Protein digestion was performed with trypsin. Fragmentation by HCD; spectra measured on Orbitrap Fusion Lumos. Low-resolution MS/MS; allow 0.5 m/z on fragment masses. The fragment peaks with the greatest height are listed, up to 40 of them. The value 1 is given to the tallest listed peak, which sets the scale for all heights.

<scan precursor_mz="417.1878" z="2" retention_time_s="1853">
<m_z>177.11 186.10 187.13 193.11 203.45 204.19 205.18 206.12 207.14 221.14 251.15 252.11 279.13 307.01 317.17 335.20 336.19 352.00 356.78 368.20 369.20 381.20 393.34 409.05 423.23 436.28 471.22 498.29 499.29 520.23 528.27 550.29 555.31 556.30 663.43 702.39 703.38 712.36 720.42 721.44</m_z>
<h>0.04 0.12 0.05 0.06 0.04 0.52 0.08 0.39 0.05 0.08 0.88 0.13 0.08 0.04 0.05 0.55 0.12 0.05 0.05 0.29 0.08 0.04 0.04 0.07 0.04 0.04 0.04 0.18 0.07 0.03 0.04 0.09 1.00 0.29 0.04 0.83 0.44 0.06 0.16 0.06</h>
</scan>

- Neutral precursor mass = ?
  832.361 Da, calculated as (m/z − 1.00728) × 2.

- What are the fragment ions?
  204.19 = y2, 335.20 = y3, 498.29 = y4, 555.31 = y5, 702.39 = y6, 279.13 = b2, 336.19 = b3, 499.29 = b4, 186.10 = y2-H2O, 317.17 = y3-H2O, 251.15 = a2, 471.22 = a4, 556.30 = y5 13C, 703.38 = y6 13C

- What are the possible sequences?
  1. MFGYMGK [almost certain, 99%]

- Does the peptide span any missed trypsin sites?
  None.

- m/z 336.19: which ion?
  The peak at m/z 336.19 is b3: the first 3 residues (MFG), charge 1+.

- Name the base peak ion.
  mz=555.31; ion=y5; description=the last 5 residues (GYMGK), charge 1+

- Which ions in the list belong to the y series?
  y2, y3, y4, y5 and y6.